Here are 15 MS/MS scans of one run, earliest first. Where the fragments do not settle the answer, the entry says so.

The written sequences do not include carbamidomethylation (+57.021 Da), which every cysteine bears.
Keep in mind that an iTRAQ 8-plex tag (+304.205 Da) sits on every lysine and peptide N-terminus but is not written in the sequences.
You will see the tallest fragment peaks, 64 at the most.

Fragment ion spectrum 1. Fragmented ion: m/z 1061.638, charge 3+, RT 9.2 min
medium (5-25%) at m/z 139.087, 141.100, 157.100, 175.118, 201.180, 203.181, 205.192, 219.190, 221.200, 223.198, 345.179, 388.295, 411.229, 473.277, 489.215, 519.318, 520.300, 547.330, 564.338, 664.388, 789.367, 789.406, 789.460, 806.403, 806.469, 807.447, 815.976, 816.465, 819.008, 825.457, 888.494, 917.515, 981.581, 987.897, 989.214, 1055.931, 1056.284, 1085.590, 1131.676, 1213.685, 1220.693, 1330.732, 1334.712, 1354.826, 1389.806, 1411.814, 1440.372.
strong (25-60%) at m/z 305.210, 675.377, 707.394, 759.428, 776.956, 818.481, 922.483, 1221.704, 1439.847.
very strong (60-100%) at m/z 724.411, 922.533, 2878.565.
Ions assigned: y1+ +R at 175.12; y4+ +QAV at 473.28; y7+ +PPG at 724.41; y8+ +T at 825.46; y10+ +KP at 1354.83; y12++ +PT at 776.96; y16++ at 981.58; b4+ at 675.38; b5+ +N at 789.41; b6+ +K at 1221.70; b8+ +PA at 1389.81; b9++ +Q at 759.43; b10++ +L at 815.98; y7-NH3+ at 707.39; y8-H2O+ at 807.45; a3+ at 519.32; p-NH3+++ at 1055.93; whole tag at 305.21
Ranking:
* GGQQNKPAQLPTKPTPPGQAVR: 99%
Observed mass: 3181.892 Da

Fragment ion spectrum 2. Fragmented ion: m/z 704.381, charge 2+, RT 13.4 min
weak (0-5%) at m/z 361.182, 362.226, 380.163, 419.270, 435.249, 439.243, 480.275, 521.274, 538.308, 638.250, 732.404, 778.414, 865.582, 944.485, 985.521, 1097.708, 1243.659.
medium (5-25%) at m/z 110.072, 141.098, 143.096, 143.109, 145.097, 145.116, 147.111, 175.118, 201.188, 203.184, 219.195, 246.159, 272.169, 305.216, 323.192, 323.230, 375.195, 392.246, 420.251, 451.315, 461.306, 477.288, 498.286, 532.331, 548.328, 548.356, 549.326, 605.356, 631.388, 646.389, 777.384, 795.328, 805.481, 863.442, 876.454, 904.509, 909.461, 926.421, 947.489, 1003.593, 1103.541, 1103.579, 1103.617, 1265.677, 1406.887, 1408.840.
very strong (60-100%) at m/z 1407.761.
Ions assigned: y1+ +R at 175.12; y2+ +A at 246.16; y3+ +E at 375.20; y7+ at 777.38; y8+ +V at 876.45; y9+ +A at 947.49; b2+ +GV at 461.31; b6+ at 805.48; whole tag at 305.22
Ranking:
* GVAVSSVEEAR: 90%
Observed mass: 1406.747 Da

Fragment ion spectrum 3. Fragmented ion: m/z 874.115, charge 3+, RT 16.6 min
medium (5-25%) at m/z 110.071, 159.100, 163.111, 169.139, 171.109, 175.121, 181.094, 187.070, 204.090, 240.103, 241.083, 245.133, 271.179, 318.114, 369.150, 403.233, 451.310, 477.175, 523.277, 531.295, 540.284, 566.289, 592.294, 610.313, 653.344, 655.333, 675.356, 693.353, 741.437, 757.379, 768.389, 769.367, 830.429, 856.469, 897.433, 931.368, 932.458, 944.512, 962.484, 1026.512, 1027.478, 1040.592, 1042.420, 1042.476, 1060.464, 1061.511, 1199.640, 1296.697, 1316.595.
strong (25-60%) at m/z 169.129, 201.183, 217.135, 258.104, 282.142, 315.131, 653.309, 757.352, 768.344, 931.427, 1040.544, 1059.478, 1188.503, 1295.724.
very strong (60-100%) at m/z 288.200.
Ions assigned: y1+ +R at 175.12; y5+ at 531.30; y7+ +PL at 741.44; y10+ +PTT at 1040.59; y13+ +PGT at 1295.72; b2+ +SM at 523.28; b3+ +S at 610.31; b4+ +M(+15.99) at 757.35; b7+ +PAT at 1026.51; y21-H2O++ at 1040.54
Ranking:
* SMSM(+15.99)PATPTTPGTPTTPLSATPR: 75%
* SM(+15.99)SMPATPTTPGTPTTPLSATPR: 15%
These differ only in where the modification sits.
Observed mass: 2619.323 Da

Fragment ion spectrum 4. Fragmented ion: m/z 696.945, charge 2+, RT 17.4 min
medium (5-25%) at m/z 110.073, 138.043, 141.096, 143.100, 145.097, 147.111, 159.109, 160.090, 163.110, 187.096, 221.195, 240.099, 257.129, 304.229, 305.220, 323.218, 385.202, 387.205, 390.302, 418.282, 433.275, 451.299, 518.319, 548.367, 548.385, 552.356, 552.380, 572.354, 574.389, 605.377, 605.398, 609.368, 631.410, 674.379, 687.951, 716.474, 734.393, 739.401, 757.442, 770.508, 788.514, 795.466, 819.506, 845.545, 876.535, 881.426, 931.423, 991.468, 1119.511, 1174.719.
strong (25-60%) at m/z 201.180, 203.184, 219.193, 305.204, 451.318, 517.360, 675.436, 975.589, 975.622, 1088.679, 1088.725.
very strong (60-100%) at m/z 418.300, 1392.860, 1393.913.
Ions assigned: y1+ +K at 451.32; y2+ +P at 548.37; y3+ +G at 605.40; y6+ +GTL at 876.54; y7+ +V at 975.62; b1+ +I at 418.30; b2+ +V at 517.36; b3+ +G at 574.39; b4+ +T at 675.44; b5+ +L at 788.51; b6+ +G at 845.55; b5-H2O+ at 770.51; a1+ at 390.30; p-H2O++ at 687.95
Ranking:
* IVGTLGPK: 99%
Observed mass: 1391.875 Da

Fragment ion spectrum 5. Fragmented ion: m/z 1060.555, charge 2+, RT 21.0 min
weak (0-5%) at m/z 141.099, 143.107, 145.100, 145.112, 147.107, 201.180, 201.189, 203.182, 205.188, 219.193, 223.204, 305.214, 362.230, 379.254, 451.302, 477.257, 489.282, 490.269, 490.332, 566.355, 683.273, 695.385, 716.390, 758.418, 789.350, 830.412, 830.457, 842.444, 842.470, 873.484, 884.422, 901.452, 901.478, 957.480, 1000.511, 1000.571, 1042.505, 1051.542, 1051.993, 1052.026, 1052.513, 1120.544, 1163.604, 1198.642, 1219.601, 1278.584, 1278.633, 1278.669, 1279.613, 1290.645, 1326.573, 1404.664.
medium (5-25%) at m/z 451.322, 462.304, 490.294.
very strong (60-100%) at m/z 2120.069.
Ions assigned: y1+ +K at 451.32; y2+ +D at 566.36; y3+ +E at 695.39; y4+ +F at 842.44; y5+ +D at 957.48; y6+ +Y at 1120.54; y7+ +V at 1219.60; y8+ +A at 1290.65; b1+ +G at 362.23; b2+ +Q at 490.29; b4+ +PE at 716.39; b6+ +NA at 901.48; b8+ +VY at 1163.60; b9+ +D at 1278.63; a2+ at 462.30; p-H2O++ at 1051.54; p-NH3++ at 1052.03; p+ at 2120.07; whole tag at 305.21
Ranking:
* GQPENAVYDFEDK: 99%
Observed mass: 2119.095 Da

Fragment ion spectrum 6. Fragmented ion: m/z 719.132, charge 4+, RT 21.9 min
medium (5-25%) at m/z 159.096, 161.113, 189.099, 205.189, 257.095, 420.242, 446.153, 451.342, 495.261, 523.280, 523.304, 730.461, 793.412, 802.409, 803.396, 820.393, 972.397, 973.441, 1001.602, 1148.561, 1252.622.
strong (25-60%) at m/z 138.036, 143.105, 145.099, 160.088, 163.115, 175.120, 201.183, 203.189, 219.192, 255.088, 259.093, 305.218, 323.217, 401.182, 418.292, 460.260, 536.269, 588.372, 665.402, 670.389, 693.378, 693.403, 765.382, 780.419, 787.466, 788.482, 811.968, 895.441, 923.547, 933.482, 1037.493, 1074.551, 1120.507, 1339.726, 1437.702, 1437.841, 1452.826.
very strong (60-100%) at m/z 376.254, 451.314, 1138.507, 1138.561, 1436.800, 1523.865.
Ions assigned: y1+ +K at 451.31; y2+ +H at 588.37; y4+ +AA at 730.46; y5+ +G at 787.47; y7+ +TL at 1001.60; y11+ at 1339.73; y12+ +L at 1452.83; y13+ +A at 1523.87; y14++ +V at 811.97; b1+ +A at 376.25; b2+ +M(+15.99) at 523.28; b4+ +GL at 693.40; b5+ +S at 780.42; b6+ +D at 895.44; b8-H2O+ at 1120.51; internal SDQD at 446.15
Ranking:
* AM(+15.99)GLSDQDIVALSGGHTLGAAHK: 99%
Observed mass: 2872.499 Da

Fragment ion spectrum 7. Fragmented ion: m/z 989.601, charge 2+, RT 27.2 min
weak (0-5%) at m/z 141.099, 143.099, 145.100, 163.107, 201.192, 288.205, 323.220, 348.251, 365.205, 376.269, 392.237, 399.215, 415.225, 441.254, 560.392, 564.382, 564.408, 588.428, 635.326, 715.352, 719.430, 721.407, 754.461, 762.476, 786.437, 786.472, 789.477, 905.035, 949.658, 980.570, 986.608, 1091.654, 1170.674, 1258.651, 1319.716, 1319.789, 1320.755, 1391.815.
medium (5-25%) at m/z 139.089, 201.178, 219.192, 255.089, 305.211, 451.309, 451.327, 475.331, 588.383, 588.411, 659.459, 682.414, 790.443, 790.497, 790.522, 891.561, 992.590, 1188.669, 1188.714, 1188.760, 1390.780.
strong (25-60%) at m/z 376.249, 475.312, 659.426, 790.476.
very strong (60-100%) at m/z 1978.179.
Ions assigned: y1+ +K at 451.33; y2+ +I at 564.41; y4+ +PE at 790.50; y5+ +T at 891.56; y6+ +T at 992.59; y7+ +V at 1091.65; y10+ +AMP at 1390.78; b1+ +A at 376.25; b2+ +V at 475.31; b3+ +I at 588.41; b5+ +AM at 790.48; b7+ +PV at 986.61; b9+ +TT at 1188.71; b9-H2O+ at 1170.67; a1+ at 348.25; p+ at 1978.18; whole tag at 305.21
Ranking:
* AVIAMPVTTPEIK: 99%
Source protein: Threonine dehydratase (Ahy_A02g005563, A0A445E735)
Residues: 214-226
Observed mass: 1977.187 Da

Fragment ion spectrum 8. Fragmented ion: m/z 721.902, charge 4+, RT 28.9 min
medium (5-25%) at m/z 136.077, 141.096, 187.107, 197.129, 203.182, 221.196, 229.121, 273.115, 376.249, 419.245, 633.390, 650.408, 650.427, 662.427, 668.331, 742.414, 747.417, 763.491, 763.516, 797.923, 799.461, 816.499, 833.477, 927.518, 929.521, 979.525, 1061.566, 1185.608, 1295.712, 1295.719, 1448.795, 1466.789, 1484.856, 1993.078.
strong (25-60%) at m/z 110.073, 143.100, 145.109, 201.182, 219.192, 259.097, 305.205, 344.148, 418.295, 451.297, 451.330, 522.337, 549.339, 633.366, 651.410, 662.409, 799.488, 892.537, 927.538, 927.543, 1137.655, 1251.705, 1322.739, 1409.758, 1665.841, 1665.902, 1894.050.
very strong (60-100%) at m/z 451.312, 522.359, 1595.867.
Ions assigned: y1+ +K at 451.31; y2+ +A at 522.36; y3+ +Q at 650.41; y4+ +I at 763.49; y5+ +E at 892.54; b1+ +I at 418.30; b2+ +M at 549.34; b3+ +I at 662.43; b4+ +H at 799.49; b5+ +Q at 927.54; b7+ +PL at 1137.66; b9+ +GG at 1251.71; b10+ +A at 1322.74; b12+ +SG at 1466.79; b13++ +Q at 797.92; b14+ +A at 1665.90; b16+ +ID at 1894.05; b17+ +V at 1993.08; b18++ +E at 1061.57; y3-NH3+ at 633.39; b12-H2O+ at 1448.80; immonium H at 110.07
Ranking:
* IMIHQPLGGASGQAIDVEIQAK: 99%
Source protein: ATP-dependent Clp protease proteolytic subunit (Ahy_Scaffold1g107334, A0A444WVF1)
Residues: 198-219
Observed mass: 2883.579 Da

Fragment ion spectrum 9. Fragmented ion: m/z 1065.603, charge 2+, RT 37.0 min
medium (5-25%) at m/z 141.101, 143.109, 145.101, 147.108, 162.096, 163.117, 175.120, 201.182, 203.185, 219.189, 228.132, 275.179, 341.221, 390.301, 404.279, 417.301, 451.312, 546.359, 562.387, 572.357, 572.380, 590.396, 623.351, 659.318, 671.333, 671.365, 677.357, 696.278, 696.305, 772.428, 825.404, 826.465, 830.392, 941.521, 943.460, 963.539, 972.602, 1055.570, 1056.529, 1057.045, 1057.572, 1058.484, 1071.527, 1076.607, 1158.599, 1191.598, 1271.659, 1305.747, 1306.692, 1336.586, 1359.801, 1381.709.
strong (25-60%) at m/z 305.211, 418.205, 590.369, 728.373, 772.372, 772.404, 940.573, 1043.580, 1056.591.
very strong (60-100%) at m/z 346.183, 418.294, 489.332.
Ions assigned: y1+ +R at 175.12; y3+ +GN at 346.18; y7+ at 772.40; y10+ +ALD at 1071.53; y12+ +LS at 1271.66; b1+ +L at 418.29; b2+ +A at 489.33; b7+ at 972.60; b3-H2O+ at 572.38; a1+ at 390.30; a3+ at 562.39; p-H2O++ at 1056.59; whole tag at 305.21
Ranking:
* LATPTALSALDTPLDGNR: 90%
Observed mass: 2129.191 Da

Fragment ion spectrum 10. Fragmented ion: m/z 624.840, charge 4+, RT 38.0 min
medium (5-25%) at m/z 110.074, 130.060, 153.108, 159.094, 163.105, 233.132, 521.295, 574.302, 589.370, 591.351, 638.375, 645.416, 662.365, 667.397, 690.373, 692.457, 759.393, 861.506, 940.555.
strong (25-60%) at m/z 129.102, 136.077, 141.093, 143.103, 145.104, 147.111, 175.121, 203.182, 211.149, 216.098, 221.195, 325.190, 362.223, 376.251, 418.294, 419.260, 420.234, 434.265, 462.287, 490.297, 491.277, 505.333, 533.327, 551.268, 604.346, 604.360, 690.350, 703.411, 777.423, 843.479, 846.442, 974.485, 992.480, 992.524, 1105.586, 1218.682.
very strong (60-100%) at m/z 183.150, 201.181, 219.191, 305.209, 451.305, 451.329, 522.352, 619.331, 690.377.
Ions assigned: y2+ +AK at 522.35; y4+ +GL at 692.46; y8++ at 591.35; b2+ +GQ at 490.30; b3+ +E at 619.33; b4+ +A at 690.37; b7+ +SSQ at 992.48; b8+ +I at 1105.59; b9+ +L at 1218.68; y2-NH3+ at 505.33; b5-H2O+ at 759.39; b6-H2O+ at 846.44; b7-H2O+ at 974.49; internal PIN at 325.19
Ranking:
* GQEASSQILPINFDGLAK: 99%
Observed mass: 2495.331 Da

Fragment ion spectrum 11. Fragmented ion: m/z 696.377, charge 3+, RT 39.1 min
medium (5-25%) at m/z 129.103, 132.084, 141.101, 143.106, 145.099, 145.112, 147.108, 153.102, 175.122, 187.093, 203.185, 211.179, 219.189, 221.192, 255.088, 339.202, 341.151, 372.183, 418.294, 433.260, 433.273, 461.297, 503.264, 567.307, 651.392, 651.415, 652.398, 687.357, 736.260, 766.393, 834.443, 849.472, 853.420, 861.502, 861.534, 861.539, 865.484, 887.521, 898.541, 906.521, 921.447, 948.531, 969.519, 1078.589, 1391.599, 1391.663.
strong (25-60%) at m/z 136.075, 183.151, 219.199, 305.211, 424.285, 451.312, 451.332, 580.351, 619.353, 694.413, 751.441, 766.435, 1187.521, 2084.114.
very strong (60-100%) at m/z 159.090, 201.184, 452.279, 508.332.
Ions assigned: y1+ +K at 451.31; y2+ +E at 580.35; y3+ +A at 651.39; y5+ +PL at 861.53; b1+ +Q at 433.27; b2+ +W at 619.35; b4+ +FV at 865.48; b5-H2O+ at 948.53; immonium W at 159.09; whole tag at 305.21
Ranking:
* QWFVTMEPLAEK: 99%
Observed mass: 2086.109 Da

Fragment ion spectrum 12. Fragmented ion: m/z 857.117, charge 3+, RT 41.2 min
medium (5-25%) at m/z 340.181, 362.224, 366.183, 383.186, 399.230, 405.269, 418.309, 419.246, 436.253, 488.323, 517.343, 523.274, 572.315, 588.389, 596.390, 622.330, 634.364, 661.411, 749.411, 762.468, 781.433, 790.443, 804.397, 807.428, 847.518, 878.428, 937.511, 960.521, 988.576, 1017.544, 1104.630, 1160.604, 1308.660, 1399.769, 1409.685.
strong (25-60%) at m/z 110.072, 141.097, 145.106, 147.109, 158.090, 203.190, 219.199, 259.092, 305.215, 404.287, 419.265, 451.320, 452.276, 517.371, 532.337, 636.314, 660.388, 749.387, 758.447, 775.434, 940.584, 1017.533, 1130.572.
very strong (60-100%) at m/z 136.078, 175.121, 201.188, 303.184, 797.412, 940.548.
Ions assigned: y1+ +R at 175.12; y2+ +Q at 303.18; y5+ +FAD at 636.31; y6+ +L at 749.39; b2+ +NL at 532.34; b3+ +Q at 660.39; y1-NH3+ at 158.09; y14-NH3++ at 797.41; whole tag at 305.22
Ranking:
* NLQNGQGLFTSDQILFADQR: 90%
Source protein: Peroxidase (Ahy_A01g003432, A0A445ETI3)
Residues: 260-279
Observed mass: 2568.329 Da

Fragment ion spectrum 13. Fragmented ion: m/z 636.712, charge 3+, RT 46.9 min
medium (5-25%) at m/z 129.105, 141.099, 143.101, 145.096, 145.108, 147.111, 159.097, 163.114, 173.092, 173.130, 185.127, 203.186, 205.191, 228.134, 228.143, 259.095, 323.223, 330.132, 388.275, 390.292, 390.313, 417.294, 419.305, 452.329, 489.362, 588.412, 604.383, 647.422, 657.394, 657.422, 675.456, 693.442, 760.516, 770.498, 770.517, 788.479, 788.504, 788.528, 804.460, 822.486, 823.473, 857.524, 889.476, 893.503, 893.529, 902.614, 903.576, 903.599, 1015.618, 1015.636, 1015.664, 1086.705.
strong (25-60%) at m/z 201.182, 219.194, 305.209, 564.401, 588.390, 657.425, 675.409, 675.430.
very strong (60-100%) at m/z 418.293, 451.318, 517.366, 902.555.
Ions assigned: y1+ +K at 451.32; y2+ +L at 564.40; y3+ +E at 693.44; y4+ +E at 822.49; y5+ +A at 893.53; b1+ +I at 418.29; b2+ +V at 517.37; b3+ +A at 588.41; b4+ +S at 675.43; b5+ +L at 788.53; b6+ +N at 902.56; b7+ +L at 1015.64; b4-H2O+ at 657.42; b5-H2O+ at 770.52; a2+ at 489.36; internal LA at 185.13; internal LN at 228.13
Ranking:
* IVASLNLAEELK: 99%
Source protein: Uncharacterized protein (Ahy_B06g086102, A0A444YWP8)
Residues: 189-200
Observed mass: 1907.114 Da

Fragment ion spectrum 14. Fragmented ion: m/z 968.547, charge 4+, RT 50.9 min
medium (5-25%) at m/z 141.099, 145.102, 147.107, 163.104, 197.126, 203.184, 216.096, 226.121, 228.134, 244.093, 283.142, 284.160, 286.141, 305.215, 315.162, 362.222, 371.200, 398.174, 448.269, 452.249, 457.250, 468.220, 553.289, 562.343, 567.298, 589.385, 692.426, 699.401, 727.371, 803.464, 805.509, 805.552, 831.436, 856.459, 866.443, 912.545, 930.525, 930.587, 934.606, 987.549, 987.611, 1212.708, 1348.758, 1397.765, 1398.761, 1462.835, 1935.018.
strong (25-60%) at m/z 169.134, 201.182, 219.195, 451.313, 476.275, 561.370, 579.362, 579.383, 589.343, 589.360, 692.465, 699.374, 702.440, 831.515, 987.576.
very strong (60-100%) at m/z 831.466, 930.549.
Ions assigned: y1+ +K at 451.31; y2+ +Q at 579.38; y3+ +L at 692.47; y4+ +L at 805.55; y5+ +E at 934.61; y9+ at 1348.76; b2+ +GN at 476.28; b3+ +I at 589.36; b4+ +L at 702.44; b6+ +EV at 930.55; b7+ +G at 987.58; b9+ +PQ at 1212.71; b11+ +NA at 1397.77; y2-NH3+ at 562.34; b6-H2O+ at 912.55; a3+ at 561.37; internal GPQ at 283.14; internal SPV at 284.16; internal EVG at 286.14; b11+ isotope at 1398.76
Ranking:
* GNILEVGPQNASQVTLSSPVLNEGDLELLQK: 90%
Source protein: glutamate synthase (ferredoxin) (Ahy_A06g026891, A0A445CLY7)
Residues: 638-668
Observed mass: 3870.159 Da

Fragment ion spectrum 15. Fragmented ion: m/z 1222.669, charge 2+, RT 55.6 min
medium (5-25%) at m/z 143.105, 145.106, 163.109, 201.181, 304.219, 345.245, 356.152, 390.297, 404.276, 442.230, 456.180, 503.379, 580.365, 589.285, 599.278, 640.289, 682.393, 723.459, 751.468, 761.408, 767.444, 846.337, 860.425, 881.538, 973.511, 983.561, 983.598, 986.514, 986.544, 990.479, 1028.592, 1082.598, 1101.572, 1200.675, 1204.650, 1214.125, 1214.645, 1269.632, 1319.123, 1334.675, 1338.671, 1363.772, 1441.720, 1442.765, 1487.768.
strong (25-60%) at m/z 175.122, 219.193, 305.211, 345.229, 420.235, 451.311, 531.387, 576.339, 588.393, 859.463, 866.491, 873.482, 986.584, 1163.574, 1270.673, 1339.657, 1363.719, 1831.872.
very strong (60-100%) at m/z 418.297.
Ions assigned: y1+ +R at 175.12; y3+ +GL at 345.23; y5+ +ED at 589.29; y11+ at 1101.57; y12+ +V at 1200.68; y13+ +Y at 1363.72; b1+ +L at 418.30; b2+ +I at 531.39; b3+ +G at 588.39; b4+ +Y at 751.47; a1+ at 390.30; a2+ at 503.38; p-NH3++ at 1214.13; whole tag at 305.21
Ranking:
* LIGYNTDYVGAISAIEDGLR: 99%
Observed mass: 2443.323 Da

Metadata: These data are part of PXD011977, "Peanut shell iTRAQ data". Sample species: Arachis hypogaea. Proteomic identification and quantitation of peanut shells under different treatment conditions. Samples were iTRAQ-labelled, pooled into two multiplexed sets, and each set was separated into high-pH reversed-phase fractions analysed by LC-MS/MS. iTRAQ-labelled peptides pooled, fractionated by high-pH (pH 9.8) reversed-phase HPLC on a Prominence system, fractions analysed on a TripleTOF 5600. Sample details: run type: fraction series; material: shell; extract: high-pH reversed-phase peptide fraction; itraq channels: mixed treatment conditions. Cleaved with trypsin. Instrument used: TripleTOF 5600.